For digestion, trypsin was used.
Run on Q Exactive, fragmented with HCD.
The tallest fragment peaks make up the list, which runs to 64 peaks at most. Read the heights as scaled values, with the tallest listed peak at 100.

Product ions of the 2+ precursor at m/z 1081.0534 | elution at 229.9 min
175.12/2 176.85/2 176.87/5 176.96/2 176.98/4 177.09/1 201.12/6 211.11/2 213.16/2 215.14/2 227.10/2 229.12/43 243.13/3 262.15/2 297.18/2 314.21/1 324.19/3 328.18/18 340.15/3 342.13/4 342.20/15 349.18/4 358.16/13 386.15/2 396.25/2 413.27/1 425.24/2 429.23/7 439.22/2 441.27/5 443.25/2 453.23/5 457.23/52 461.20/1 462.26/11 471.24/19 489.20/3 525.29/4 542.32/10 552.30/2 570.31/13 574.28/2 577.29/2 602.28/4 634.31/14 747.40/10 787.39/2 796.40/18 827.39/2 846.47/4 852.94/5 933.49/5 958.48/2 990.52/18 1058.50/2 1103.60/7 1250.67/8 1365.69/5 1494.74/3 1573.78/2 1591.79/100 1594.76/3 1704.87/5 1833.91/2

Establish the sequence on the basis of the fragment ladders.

A precursor at m/z 1081.0534 with charge 2+ means a neutral mass of 2160.092 Da.

Start at 19.018 (water plus a proton) and follow the y series from the C-terminus:
y1 175.12: +156.10 = R
y2 262.15: +87.03 = S
y3 349.18: +87.03 = S
y4 462.26: +113.08 = L/I
y5 577.29: +115.03 = D
y6 634.31: +57.02 = G
y7 747.40: +113.09 = L/I
y8 846.47: +99.07 = V
y9 933.49: +87.02 = S
y10 990.52: +57.03 = G
y11 1103.60: +113.08 = L/I
y12 1250.67: +147.07 = F
y13 1365.69: +115.02 = D
y14 1494.74: +129.05 = E
y15 1591.79: +97.05 = P
y16 1704.87: +113.08 = L/I
y17 1833.91: +129.04 = E
Difference between MH+ and the last y ion: 327.19 = residues not identified by this step

b ions, from the N-terminus, starting at a proton (1.007):
b2 229.12: +228.11 = maybe D + L/I, or E + V, or M + P; order not shown
b3 328.18: +99.06 = V
b4 457.23: +129.05 = E
b5 570.31: +113.08 = L/I
b7 796.40: +226.09 = maybe E + P; order not shown
b9 1058.50: +262.10 = maybe D + F, or M + M; order not shown

That gives [gap 228.11]VELPEDFLGSVLGDLSSR; these steps do not settle the rest. L stands for leucine or isoleucine, which have the same mass.

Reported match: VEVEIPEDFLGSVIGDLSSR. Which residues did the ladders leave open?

VE weighs 228.111, for the gap of 228.11.
Its calculated mass is 2160.095 Da, and the precursor gives 2160.092.

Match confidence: high
Ions assigned:
y1 +R: 175.12
y2 +S: 262.15
y3 +S: 349.18
y4 +L: 462.26
y5 +D: 577.29
y6 +G: 634.31
y7 +I: 747.40
y8 +V: 846.47
y9 +S: 933.49
y10 +G: 990.52
y11 +L: 1103.60
y11^2: 552.30
y12 +F: 1250.67
y13 +D: 1365.69
y14 +E: 1494.74
y15 +P: 1591.79
y16 +I: 1704.87
y16^2: 852.94
y17 +E: 1833.91
b2 +VE: 229.12
b3 +V: 328.18
b4 +E: 457.23
b5 +I: 570.31
b7 +PE: 796.40
b9 +DF: 1058.50
y15-18: 1573.78
y15-18^2: 787.39
y18-17^2: 958.48
b2-18: 211.11
b4-18: 439.22
a2: 201.12
a4: 429.23
a5: 542.32
internal VI: 213.16
internal EI-28: 215.14
internal PE: 227.10
internal EI: 243.13
internal VEI-18: 324.19
internal EVE-18: 340.15
internal PED: 342.13
internal VEI: 342.20
internal EVE: 358.16
internal EVEI: 471.24
internal PEDF: 489.20
internal PEDFL: 602.28